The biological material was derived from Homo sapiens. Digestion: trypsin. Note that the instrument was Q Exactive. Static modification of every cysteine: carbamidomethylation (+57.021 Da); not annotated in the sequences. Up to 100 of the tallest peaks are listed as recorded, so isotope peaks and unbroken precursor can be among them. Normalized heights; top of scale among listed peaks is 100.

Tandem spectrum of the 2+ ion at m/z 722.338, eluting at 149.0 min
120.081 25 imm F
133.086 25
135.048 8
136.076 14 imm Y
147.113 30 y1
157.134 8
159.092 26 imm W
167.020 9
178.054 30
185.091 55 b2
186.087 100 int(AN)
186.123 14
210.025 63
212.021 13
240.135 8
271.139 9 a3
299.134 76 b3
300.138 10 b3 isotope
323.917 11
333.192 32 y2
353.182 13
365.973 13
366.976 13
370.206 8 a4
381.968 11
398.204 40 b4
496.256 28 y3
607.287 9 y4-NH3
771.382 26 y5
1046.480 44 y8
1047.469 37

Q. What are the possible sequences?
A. {"(ac)-AANVGSMFQYWK": "99%"}

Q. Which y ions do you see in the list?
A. y1, y2, y3, y5 and y8.